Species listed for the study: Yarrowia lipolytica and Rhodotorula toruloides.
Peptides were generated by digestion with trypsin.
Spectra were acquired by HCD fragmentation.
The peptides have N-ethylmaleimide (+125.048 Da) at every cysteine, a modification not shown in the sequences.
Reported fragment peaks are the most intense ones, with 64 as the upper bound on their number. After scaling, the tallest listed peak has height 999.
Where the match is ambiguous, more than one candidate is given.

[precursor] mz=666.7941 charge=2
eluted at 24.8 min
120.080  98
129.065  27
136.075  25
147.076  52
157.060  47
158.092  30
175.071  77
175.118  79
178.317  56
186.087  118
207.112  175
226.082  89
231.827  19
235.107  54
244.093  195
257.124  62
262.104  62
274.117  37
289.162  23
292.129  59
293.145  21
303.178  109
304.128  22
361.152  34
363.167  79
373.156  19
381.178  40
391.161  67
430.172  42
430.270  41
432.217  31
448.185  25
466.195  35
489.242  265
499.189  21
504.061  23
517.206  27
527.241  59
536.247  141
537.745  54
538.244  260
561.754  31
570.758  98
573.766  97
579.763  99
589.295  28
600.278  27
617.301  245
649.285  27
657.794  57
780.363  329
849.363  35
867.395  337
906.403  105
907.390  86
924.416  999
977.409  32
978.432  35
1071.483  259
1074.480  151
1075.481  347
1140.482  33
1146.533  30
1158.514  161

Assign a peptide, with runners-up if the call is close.
SSSFGSYQGEQR
Reliability: very high

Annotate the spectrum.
{"y8": 924.42, "y7": 867.40, "y6": 780.36, "y4": 489.24, "y9": 1071.48, "y5": 617.30, "b3-H2O": 244.09, "int. SF-CO": 207.11, "y10": 1158.51, "y9++": 536.25, "int. QG": 186.09, "y2": 303.18, "y8-H2O": 906.40, "y10++": 579.76, "immonium F": 120.08, "y10-H2O++": 570.76, "y8-NH3": 907.39, "y1": 175.12, "b2": 175.07, "b4-H2O": 391.16, "b3": 262.10, "y9-H2O++": 527.24, "int. YQ": 292.13, "parent-H2O++": 657.79, "int. SF": 235.11, "a2": 147.08, "b2-H2O": 157.06, "b5": 466.20, "y3": 432.22, "y1-NH3": 158.09, "y5-NH3": 600.28, "b5-H2O": 448.19, "immonium Y": 136.08}